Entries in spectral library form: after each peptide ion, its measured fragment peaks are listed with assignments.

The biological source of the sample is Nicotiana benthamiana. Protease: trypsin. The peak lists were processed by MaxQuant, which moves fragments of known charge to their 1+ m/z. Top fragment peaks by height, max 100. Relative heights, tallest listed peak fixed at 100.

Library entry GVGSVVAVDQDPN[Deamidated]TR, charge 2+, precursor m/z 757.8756
101.45   2
101.47   2
120.08   5
125.06   2
129.10   20 a2
136.08   3
143.12   3 int VA-CO
147.11   5
152.60   2
157.10   4 b2
159.70   2
171.11   4 int VA
173.13   3
175.12   10 y1
178.06   2
180.04   2
181.34   2
187.11   3 int SV
187.51   2
195.09   5
197.13   2
199.11   2
211.14   5
214.12   7 b3
226.12   6 int VGS-H2O
230.35   2
233.13   4
243.13   2
244.13   5 int VGS
268.16   3
270.18   2 int VVA
276.17   26 y2
280.17   3
283.14   18 b4-H2O
285.16   2
299.06   3
301.15   16 b4
325.19   8
337.19   3
339.20   3
343.20   4 int VGSV
354.21   11
355.20   2
365.18   5
372.22   9 a5
382.21   18 b5-H2O
386.14   9
400.22   9 b5
404.15   9
427.19   2
435.22   2
453.24   3
453.28   4
469.21   2
471.22   2 y4-NH3
471.29   3 a6
481.27   5 b6-H2O
488.25   39 y4
493.12   2
499.22   4
499.29   3 b6
503.11   2
552.31   6 b7-H2O
570.32   6 b7
581.33   2
603.27   5 y5
645.33   5
694.41   32
698.38   4
714.38   4
731.33   12 y6
740.40   17
741.38   11
743.37   3
748.33   2
822.41   2
846.36   49 y7
945.43   53 y8
945.53   2
1016.46   100 y9
1115.53   73 y10
1214.59   13 y11
1358.66   8 y13
1438.23   2
Confidence: near certain

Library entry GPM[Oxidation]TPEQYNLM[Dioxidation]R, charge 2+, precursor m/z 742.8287
101.07   2 immonium Q
112.08   2
113.07   1
120.08   5
127.09   8 a2
128.11   2
129.10   6
130.09   2
136.08   6 immonium Y
143.12   7
147.11   6
155.08   8 b2
159.08   2
169.13   3
173.13   7
175.12   11 y1
183.11   2
185.09   3
197.13   4
199.18   1
201.12   4
204.13   3
211.14   1
216.10   1
226.12   4
228.10   4
234.14   2
238.12   3 b3-CH4SO
240.74   1
246.11   3
249.09   1
255.15   7
256.13   3
272.17   4
276.10   7
284.16   2
288.20   2
299.06   2
302.12   7 b3
311.17   2
333.14   4
338.15   3 y2
339.17   2 b4-CH4SO
346.14   3 int PM[Oxidation]T
351.20   6
358.14   3
375.17   6 a4
385.15   10 b4-H2O
385.21   3
392.15   2
395.23   2
399.16   2
403.17   8 b4
416.04   2
426.27   4
445.71   3
454.26   2
466.23   3
477.75   5
520.24   2
527.33   8
529.26   1
537.29   2
539.36   1
541.75   7 y8^2
565.28   3 y4
592.27   2 y9^2
592.77   3
619.83   3
624.79   2
627.33   2
633.79   2
652.31   1
656.78   1 y10-H2O^2
679.32   27
699.42   3
710.83   6 precursor-CH4SO^2
724.33   13
725.43   6
728.34   9 y5
856.40   7 y6
857.41   1
891.45   2
918.48   1
954.50   15
955.50   52
965.51   2
985.44   5 y7
1065.47   2 y8-NH3
1082.49   100 y8
1139.51   1
1151.62   12
1165.52   5 y9-H2O
1183.54   23 y9
1330.58   5 y10
1384.63   8
1402.64   8
1427.63   6 y11
1466.63   16
1617.83   4
Confidence: very likely

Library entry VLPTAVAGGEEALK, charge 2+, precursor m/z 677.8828
101.07   2
102.05   2 immonium E
120.08   4
129.10   6 y1-H2O
130.09   3 y1-NH3
136.08   4
143.08   1
143.12   1 int AV-CO
147.11   9 y1
169.10   2
171.08   1
171.11   10 int AV
173.09   2 int TA
173.13   2
175.12   4
181.10   5 int PT-H2O
183.15   1
185.09   1
185.13   2 int AL
185.16   16 a2
188.10   3
197.13   1
199.11   13 int PT
199.18   5
200.14   1
201.12   2
213.12   1
213.16   7 b2
215.14   2
216.10   5
218.15   2
226.12   1
227.10   4
227.17   1
228.13   1 int VAG
242.15   2 int AVA
252.13   11 int PTA-H2O
260.20   2 y2
270.15   15 int PTA
281.12   1
299.13   4
328.15   3
331.23   2 y3
341.18   2
341.22   7
351.20   3
369.21   11 int PTAV
379.21   8
398.20   3
403.18   1
412.25   2
422.24   3
440.25   5 int PTAVA
464.29   3 b5-H2O
482.30   3 b5
553.28   2
581.36   1 b6
646.34   3 y6
661.33   1
668.84   2
682.32   3
703.36   27 y7
707.34   4
708.29   3
745.39   2
774.40   38 y8
812.38   1
815.44   2
838.41   3
839.37   6
843.45   1
873.47   22 y9
883.42   3
939.46   11
943.48   2
944.50   28 y10
996.49   2
1038.53   4
1045.55   18 y11
1055.53   6
1081.43   1
1124.59   4 y12-H2O
1127.55   2
1139.57   3
1142.60   100 y12
1165.62   6
1255.68   3 y13
1266.67   1
1434.75   4
Confidence: near certain

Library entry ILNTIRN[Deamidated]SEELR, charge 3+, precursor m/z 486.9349
101.01   5
101.07   3
102.05   5 immonium E
110.07   14
112.09   2 immonium R-NH3
112.11   6
115.02   7
120.08   6
123.99   9
129.10   11
130.07   2
130.09   3
136.08   8
143.12   3
146.99   3
147.11   6
156.08   2
158.09   2 y1-NH3
159.08   2
159.09   8
160.04   11
169.10   2
169.13   3
170.06   2
171.11   2
173.09   2
173.13   4
174.99   3
175.12   15 y1
183.19   3
185.16   3
187.07   2
187.14   2
192.01   38
197.13   3
199.18   24 a2
200.14   3
201.12   3
210.03   3
211.18   27
215.10   3
215.14   13
217.13   3
220.06   39
227.17   7 b2
228.13   3
239.18   5
243.13   15
245.13   2
252.04   78
267.11   2
288.20   10 y2
374.21   2
413.72   5
425.18   4
446.23   5
453.17   5
475.26   6
477.78   3
481.55   2
491.18   4
503.29   2
554.28   2
561.33   2
590.25   3
600.31   4
604.30   13
607.81   3 y10-H2O^2
618.32   12
633.32   11 y5
689.36   3
691.34   3
713.39   4
729.37   9
731.40   21
748.35   5 y6
758.42   3
767.37   23
802.46   2
860.45   8
873.44   3
903.42   2
904.43   18
945.43   5
971.59   52
1014.45   3
1017.53   2 y8
1033.47   3
1058.51   4
1118.58   10 y9
1141.51   3
1201.53   3
1215.60   9 y10-NH3
1219.53   46
1232.62   100 y10
1243.59   2
1245.55   2
1318.60   3
1327.69   7 y11-H2O
1345.71   70 y11
Confidence: near certain